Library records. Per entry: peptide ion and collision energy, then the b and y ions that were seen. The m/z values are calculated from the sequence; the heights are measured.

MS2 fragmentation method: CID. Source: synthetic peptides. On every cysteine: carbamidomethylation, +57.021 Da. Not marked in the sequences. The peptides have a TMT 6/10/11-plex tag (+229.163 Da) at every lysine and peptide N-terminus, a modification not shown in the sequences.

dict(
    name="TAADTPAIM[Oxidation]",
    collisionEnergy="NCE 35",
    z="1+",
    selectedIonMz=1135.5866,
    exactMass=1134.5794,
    mz_array=np.array([331.218, 402.255, 447.227, 473.292, 548.275, 588.319, 689.367, 786.419, 805.376, 857.457, 970.541]),
    intensity_array=np.array([1, 4, 3, 6, 1, 69, 47, 3, 1, 26, 100]),
    ann=["b1", "b2", "y4", "b3", "y5", "b4", "b5", "b6", "y8", "b7", "b8"]
)

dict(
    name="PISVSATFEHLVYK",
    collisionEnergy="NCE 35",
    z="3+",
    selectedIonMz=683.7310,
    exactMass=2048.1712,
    mz_array=np.array([376.276, 440.307, 444.779, 509.300, 527.339, 539.339, 582.834, 626.407, 633.358, 638.407, 649.851, 668.877, 706.393, 712.393, 713.440, 751.492, 755.927, 784.477, 805.443, 837.459, 885.524, 888.550, 1017.593, 1032.593, 1161.635, 1164.661]),
    intensity_array=np.array([18, 3, 6, 2, 2, 64, 1, 8, 1, 81, 100, 4, 69, 2, 4, 37, 54, 5, 2, 10, 9, 10, 3, 4, 32, 2]),
    ann=["y1", "b2", "y5^2", "y6^2", "b3", "y2", "y7^2", "b4", "y8^2", "y3", "b10^2", "y9^2", "b11^2", "y10^2", "b5", "y4", "b12^2", "b6", "y12^2", "b13^2", "b7", "y5", "y6", "b8", "b9", "y7"]
)

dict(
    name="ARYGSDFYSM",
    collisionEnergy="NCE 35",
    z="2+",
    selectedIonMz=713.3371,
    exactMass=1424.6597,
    mz_array=np.array([237.090, 301.207, 382.716, 400.154, 440.230, 457.308, 513.764, 547.222, 595.296, 620.372, 638.812, 677.393, 749.281, 764.425, 879.452, 1026.521, 1125.467, 1189.584, 1276.616]),
    intensity_array=np.array([3, 1, 2, 1, 100, 2, 12, 1, 32, 5, 31, 2, 2, 1, 12, 9, 1, 10, 2]),
    ann=["y2", "b1", "b5^2", "y3", "b6^2", "b2", "b7^2", "y4", "b8^2", "b3", "b9^2", "b4", "y6", "b5", "b6", "b7", "y9", "b8", "b9"]
)

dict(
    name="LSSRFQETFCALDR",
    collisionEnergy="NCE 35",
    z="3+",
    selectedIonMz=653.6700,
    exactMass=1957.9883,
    mz_array=np.array([290.146, 337.213, 343.254, 403.230, 410.748, 430.286, 474.267, 474.777, 506.232, 517.318, 539.298, 570.261, 589.822, 634.298, 643.795, 663.356, 673.419, 721.846, 743.372, 765.362, 778.890, 781.366, 808.878, 820.488, 835.432, 882.414, 892.946, 948.546, 1011.456, 1077.589, 1286.583, 1442.685]),
    intensity_array=np.array([1, 4, 5, 2, 1, 4, 6, 6, 1, 3, 12, 2, 9, 19, 7, 7, 1, 3, 20, 5, 29, 11, 8, 3, 14, 14, 100, 1, 6, 2, 2, 1]),
    ann=["y2", "b4^2", "b1", "y3", "b5^2", "b2", "y4", "b6^2", "y8^2", "b3", "b7^2", "y9^2", "b8^2", "y5", "y10^2", "b9^2", "b4", "y11^2", "b10^2", "y12^2", "b11^2", "y6", "y13^2", "b5", "b12^2", "y7", "b13^2", "b6", "y8", "b7", "y10", "y11"]
)

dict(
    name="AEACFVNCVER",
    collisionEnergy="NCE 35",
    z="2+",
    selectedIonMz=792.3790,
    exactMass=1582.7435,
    mz_array=np.array([301.207, 304.162, 403.230, 430.250, 501.287, 542.239, 563.261, 661.318, 677.304, 776.372, 808.386, 907.455, 923.440, 1021.497, 1083.471, 1154.508, 1181.528, 1280.596, 1283.551, 1409.639]),
    intensity_array=np.array([24, 2, 9, 62, 27, 2, 15, 48, 29, 37, 64, 61, 34, 46, 63, 100, 14, 25, 60, 62]),
    ann=["b1", "y2", "y3", "b2", "b3", "y8^2", "y4", "b4", "y5", "y6", "b5", "b6", "y7", "b7", "y8", "y9", "b8", "b9", "y10", "b10"]
)

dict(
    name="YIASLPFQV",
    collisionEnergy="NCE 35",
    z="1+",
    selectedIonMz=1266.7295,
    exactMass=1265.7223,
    mz_array=np.array([393.213, 490.266, 506.318, 577.355, 603.350, 664.387, 777.471, 874.524, 1021.592, 1149.651]),
    intensity_array=np.array([11, 5, 20, 31, 1, 58, 100, 5, 14, 33]),
    ann=["y3", "y4", "b2", "b3", "y5", "b4", "b5", "b6", "b7", "b8"]
)

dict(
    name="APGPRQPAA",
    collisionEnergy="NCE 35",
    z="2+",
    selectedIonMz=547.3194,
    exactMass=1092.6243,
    mz_array=np.array([258.145, 301.207, 354.721, 386.203, 397.219, 398.260, 418.751, 455.282, 467.277, 502.796, 639.357, 696.379, 708.435, 793.432, 836.494]),
    intensity_array=np.array([7, 47, 24, 2, 7, 2, 25, 9, 4, 18, 3, 3, 8, 100, 2]),
    ann=["y3", "b1", "b5^2", "y4", "y8^2", "b2", "b6^2", "b3", "b7^2", "b8^2", "y6", "y7", "b5", "y8", "b6"]
)

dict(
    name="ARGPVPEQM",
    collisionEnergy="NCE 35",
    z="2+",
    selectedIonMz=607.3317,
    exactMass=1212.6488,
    mz_array=np.array([278.117, 301.207, 306.195, 355.729, 404.256, 407.159, 457.308, 468.777, 504.212, 514.330, 532.806, 700.333, 710.451, 757.355, 913.456, 936.546, 1064.605]),
    intensity_array=np.array([10, 2, 2, 32, 8, 1, 9, 80, 50, 4, 100, 2, 76, 2, 4, 17, 2]),
    ann=["y2", "b1", "b4^2", "b5^2", "b6^2", "y3", "b2", "b7^2", "y4", "b3", "b8^2", "y6", "b5", "y7", "y8", "b7", "b8"]
)